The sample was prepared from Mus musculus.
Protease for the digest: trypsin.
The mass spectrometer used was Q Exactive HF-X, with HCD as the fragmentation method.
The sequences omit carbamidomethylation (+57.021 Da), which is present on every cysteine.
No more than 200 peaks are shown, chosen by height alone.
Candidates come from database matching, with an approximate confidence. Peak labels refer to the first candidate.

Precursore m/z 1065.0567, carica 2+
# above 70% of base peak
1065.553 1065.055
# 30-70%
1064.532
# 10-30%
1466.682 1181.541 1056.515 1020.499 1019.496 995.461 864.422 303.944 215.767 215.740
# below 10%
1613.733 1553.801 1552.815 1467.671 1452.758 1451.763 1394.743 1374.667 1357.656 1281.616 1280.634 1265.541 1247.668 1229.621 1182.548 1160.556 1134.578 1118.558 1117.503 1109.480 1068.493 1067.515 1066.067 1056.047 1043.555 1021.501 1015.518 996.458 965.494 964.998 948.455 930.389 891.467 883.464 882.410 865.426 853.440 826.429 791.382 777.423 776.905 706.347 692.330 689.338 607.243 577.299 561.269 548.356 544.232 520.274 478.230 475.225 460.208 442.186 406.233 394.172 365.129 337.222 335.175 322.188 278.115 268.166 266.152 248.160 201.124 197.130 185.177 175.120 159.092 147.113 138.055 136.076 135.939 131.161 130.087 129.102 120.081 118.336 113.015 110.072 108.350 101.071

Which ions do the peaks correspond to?
y(1)+ +R at 175.120, y(2)+ +F at 322.188, y(4)+ +LL at 548.356, y(6)+ +ND at 777.423, y(7)+ +N at 891.467, y(9)+ +DK at 1134.578, y(10)+ +I at 1247.668, y(11)+ +F at 1394.743, y(12)+ +G at 1451.763, y(13)+ +T at 1552.815, y(13)++ at 776.905, y(15)++ +NV at 883.464, y(16)++ +Y at 964.998, y(17)++ +T at 1015.518, b(2)+ +VT at 201.124, b(4)+ +YN at 478.230, b(5)+ +V at 577.299, b(14)++ at 791.382, b(8)-H2O+ at 864.422, precursor-H2O++ at 1056.047, precursor++ at 1065.055, F immonium at 120.081, Y immonium at 136.076, b(8)-H2O+ isotope at 865.426, y(16)++ isotope at 965.494, precursor++ isotope at 1065.553, y(12)+ isotope at 1452.758

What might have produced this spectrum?
VTYNVTGFIDKNNDLLFR (0.99)

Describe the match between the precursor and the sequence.
The m/z should be 1065.0549 in theory, so the error is +1.7 ppm.

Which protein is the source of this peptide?
Unconventional myosin-Ia (Myo1a, O88329), residues 512 to 529.

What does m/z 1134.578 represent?
Ion: y(9)+. m/z: 1134.578. Corresponds to the last 9 residues (DKNNDLLFR), charge 1+.

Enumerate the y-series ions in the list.
y1, y2, y4, y6, y7, y9, y10, y11, y12, y13, y15, y16 and y17.